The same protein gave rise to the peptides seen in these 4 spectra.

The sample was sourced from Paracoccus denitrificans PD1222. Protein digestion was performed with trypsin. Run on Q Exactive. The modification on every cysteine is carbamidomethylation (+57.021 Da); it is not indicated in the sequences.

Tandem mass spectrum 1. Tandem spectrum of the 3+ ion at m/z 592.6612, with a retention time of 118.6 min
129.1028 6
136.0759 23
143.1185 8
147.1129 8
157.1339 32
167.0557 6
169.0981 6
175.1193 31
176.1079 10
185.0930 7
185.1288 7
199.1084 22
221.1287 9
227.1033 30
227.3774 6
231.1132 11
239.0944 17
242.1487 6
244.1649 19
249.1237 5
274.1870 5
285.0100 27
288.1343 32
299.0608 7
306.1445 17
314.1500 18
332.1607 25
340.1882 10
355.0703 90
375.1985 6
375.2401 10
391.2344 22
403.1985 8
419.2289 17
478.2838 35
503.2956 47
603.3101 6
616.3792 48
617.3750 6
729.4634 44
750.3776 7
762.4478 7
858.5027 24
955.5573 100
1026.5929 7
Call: FTGIPSFAPELLQTVR
Confidence: near certain, 99%
Competing matches: -
Annotated peaks: [(169.0981, "int. AP"), (175.1193, "y1"), (185.0930, "int. PS"), (199.1084, "int. PE-CO"), (221.1287, "a2"), (227.1033, "int. PE"), (231.1132, "b2-H2O"), (242.1487, "int. LQ"), (249.1237, "b2"), (274.1870, "y2"), (288.1343, "b3-H2O"), (306.1445, "b3"), (314.1500, "int. PSF-H2O"), (332.1607, "int. PSF"), (340.1882, "int. PEL"), (375.2401, "y3"), (391.2344, "a4"), (403.1985, "int. PSFA"), (419.2289, "b4"), (478.2838, "y8++"), (503.2956, "y4"), (603.3101, "b6"), (616.3792, "y5"), (729.4634, "y6"), (750.3776, "b7"), (858.5027, "y7"), (955.5573, "y8"), (1026.5929, "y9")]

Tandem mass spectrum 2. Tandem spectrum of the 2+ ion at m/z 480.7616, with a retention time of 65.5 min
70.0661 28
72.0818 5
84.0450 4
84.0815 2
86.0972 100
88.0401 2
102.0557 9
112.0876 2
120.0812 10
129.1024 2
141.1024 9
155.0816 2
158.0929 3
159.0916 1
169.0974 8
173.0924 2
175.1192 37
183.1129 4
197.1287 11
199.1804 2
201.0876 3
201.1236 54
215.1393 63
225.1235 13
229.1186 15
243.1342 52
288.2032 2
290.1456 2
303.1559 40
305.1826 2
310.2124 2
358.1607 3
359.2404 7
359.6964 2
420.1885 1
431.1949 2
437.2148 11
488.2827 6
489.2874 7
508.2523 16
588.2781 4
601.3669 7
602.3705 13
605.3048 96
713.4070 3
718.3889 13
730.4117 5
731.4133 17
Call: ELLPAFDR
Confidence: near certain, 99%
Competing matches: -
Annotated peaks: [(70.0661, "Imm-P"), (84.0450, "Imm-E-H2O"), (86.0972, "Imm-L/I"), (88.0401, "Imm-D"), (102.0557, "a1"), (112.0876, "Imm-R-NH3"), (120.0812, "Imm-F"), (141.1024, "int. PA-CO"), (158.0929, "y1-NH3"), (169.0974, "int. PA"), (175.1192, "y1"), (215.1393, "a2"), (225.1235, "b2-H2O"), (243.1342, "b2"), (290.1456, "y2"), (303.1559, "y5++"), (359.6964, "y6++"), (420.1885, "y3-NH3"), (431.1949, "int. PAFD"), (437.2148, "y3"), (508.2523, "y4"), (588.2781, "y5-NH3"), (605.3048, "y5"), (718.3889, "y6")]
Probable second peptide in the scan: DLELEALR [z=2] - b2 229.1186, y2 288.2032, b3 358.1607, y3 359.2404, y4 488.2827, y5 601.3669, y6 730.4117

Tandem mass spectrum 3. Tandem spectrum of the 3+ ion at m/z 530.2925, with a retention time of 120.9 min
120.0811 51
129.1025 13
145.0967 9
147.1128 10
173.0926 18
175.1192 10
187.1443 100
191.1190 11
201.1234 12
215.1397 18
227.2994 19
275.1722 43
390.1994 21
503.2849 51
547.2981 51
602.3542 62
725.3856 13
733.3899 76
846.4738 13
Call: TLTAVDAAIMVIDGAK
Confidence: near certain, 99%
Competing matches: -
Annotated peaks: [(129.1025, "y1-H2O"), (145.0967, "int. TA-CO"), (147.1128, "y1"), (173.0926, "int. TA"), (187.1443, "a2"), (201.1234, "y2-NH3"), (215.1397, "b2"), (275.1722, "y3"), (390.1994, "y4"), (503.2849, "y5"), (602.3542, "y6"), (725.3856, "b8-H2O"), (733.3899, "y7"), (846.4738, "y8")]

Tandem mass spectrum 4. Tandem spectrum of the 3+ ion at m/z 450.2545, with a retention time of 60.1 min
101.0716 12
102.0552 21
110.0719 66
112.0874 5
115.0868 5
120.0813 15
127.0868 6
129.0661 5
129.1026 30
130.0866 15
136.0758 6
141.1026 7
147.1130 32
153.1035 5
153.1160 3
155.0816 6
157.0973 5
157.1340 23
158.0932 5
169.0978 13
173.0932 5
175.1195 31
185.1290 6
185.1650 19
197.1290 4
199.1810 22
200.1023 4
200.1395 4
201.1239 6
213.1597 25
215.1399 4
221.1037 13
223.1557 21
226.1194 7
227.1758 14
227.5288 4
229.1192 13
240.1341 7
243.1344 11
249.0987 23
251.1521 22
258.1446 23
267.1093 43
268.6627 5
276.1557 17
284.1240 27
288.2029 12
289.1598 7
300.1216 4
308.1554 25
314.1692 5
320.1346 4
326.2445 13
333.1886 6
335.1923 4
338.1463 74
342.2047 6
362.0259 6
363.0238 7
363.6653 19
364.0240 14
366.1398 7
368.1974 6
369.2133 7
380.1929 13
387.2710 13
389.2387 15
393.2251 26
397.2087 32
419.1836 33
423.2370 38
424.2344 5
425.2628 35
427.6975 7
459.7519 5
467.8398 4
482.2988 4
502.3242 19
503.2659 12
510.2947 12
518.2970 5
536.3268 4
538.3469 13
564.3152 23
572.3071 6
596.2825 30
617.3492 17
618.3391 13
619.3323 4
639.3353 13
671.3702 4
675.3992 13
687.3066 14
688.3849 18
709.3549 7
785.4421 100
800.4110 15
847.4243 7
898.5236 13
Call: LAEHIPADLLEK
Confidence: near certain, 99%
Competing matches: -
Annotated peaks: [(102.0552, "Imm-E"), (110.0719, "Imm-H"), (129.1026, "y1-H2O"), (130.0866, "y1-NH3"), (147.1130, "y1"), (157.1340, "a2"), (185.1290, "b2"), (226.1194, "b4++"), (258.1446, "y2-H2O"), (276.1557, "y2"), (284.1240, "int. PAD"), (314.1692, "b3"), (320.1346, "int. AEH-H2O"), (338.1463, "int. AEH"), (342.2047, "int. DLL"), (380.1929, "int. EHI"), (389.2387, "y3"), (393.2251, "y7++"), (397.2087, "int. IPAD"), (502.3242, "y4"), (510.2947, "int. PADLL"), (518.2970, "y9++"), (564.3152, "b5"), (617.3492, "y5"), (618.3391, "y11++"), (639.3353, "int. PADLLE"), (671.3702, "y6-NH3"), (688.3849, "y6"), (785.4421, "y7"), (847.4243, "b8"), (898.5236, "y8")]

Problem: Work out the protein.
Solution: Peptide chain release factor 3 (prfC, A1B0I9).

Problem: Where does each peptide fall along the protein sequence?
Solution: TLTAVDAAIMVIDGAK (103-118), LAEHIPADLLEK (216-227), ELLPAFDR (237-244), FTGIPSFAPELLQTVR (388-403).

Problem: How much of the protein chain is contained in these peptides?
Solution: Covered residues: 52/531 (10%).